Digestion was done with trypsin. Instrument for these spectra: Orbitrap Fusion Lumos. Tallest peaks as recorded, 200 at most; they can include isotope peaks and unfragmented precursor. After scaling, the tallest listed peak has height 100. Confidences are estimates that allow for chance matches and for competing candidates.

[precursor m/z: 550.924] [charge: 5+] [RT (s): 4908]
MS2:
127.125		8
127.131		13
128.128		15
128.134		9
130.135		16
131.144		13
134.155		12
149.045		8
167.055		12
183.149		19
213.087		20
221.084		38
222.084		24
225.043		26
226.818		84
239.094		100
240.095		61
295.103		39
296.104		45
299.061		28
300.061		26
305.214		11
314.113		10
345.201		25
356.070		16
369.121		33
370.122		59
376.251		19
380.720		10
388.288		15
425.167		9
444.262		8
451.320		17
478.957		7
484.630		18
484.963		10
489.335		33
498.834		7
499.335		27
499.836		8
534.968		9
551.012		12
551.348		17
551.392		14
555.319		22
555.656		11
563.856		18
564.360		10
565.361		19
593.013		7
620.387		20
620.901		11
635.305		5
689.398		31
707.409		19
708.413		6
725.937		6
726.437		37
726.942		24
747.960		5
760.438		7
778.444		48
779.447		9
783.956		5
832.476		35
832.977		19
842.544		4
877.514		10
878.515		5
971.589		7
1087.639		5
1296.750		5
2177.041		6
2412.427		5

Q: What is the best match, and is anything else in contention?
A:
1. (tmtpro)-ALMSAVPIPDPDLEK(tmtpro)NK(tmtpro) [very strong, 99%]

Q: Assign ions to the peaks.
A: 127.125 = tag reporter, 127.131 = tag reporter, 128.128 = tag reporter, 128.134 = tag reporter, 130.135 = tag reporter, 131.144 = tag reporter, 134.155 = tag reporter, 305.214 = whole tag, 376.251 = b1, 425.167 = int PDPD, 451.320 = y1, 484.630 = y7^3, 484.963 = y7^3 iso1, 489.335 = b2, 499.335 = y3^2, 499.836 = y3^2 iso1, 555.319 = y9^3, 555.656 = y9^3 iso1, 563.856 = y4^2, 564.360 = y4^2 iso1, 565.361 = y2, 593.013 = y10^3, 635.305 = int PIPDPD, 689.398 = b4-H2O, 707.409 = b4, 708.413 = b4 iso1, 726.437 = y7^2, 726.942 = y7^2 iso1, 760.438 = b5-H2O, 778.444 = b5, 779.447 = b5 iso1, 783.956 = y8^2, 832.476 = y9^2, 832.977 = y9^2 iso1, 877.514 = b6, 878.515 = b6 iso1, 1087.639 = b8

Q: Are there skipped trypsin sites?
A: The enzyme failed to cut after K15, giving a count of 1.

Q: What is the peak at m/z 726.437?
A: m/z 726.437 is identified as y7^2, representing the last 7 residues (PDLEKNK), charge 2+.

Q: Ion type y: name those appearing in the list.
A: y1, y2, y3, y4, y7, y8, y9 and y10.

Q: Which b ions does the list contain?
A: b1, b2, b4, b5, b6 and b8.